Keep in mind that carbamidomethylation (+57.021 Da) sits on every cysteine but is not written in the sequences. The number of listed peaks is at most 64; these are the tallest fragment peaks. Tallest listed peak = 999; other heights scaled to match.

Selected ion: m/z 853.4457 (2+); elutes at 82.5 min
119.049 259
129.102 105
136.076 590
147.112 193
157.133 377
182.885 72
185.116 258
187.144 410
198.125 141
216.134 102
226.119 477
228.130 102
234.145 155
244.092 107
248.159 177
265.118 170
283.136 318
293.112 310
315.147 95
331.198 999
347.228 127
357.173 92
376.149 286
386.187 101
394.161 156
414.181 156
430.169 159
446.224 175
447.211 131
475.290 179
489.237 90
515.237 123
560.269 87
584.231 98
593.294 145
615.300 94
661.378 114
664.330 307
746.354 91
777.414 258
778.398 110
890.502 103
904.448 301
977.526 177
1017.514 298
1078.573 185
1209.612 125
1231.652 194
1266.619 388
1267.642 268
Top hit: TLPQGMTSLLAFDPSK (firm, 99%)
Molecular formula: C76H124N18O24S
Bonds covered: 12 of 15
Protein match: DhaL domain-containing protein (SPD_0403, A0A0H2ZQS9)
What each peak is: [(129.102, "y1-H2O"), (147.112, "y1"), (187.144, "a2"), (216.134, "y2-H2O"), (234.145, "y2"), (331.198, "y3"), (414.181, "internal-PQGM"), (446.224, "y4"), (593.294, "y5"), (664.330, "y6"), (777.414, "y7"), (890.502, "y8"), (977.526, "y9"), (1078.573, "y10"), (1209.612, "y11"), (1266.619, "y12")]

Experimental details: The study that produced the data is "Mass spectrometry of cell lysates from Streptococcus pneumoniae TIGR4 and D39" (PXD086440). Species in the dataset: Streptococcus pneumoniae TIGR4 and Streptococcus pneumoniae D39. Sample conditions: strain: TIGR4; genotype: wild type; material: cell lysate; extract: size-exclusion fractions 4-5, >10 kDa, SDS-PAGE band. The protease here was trypsin. The mass spectrometer used for acquisition was Q Exactive HF.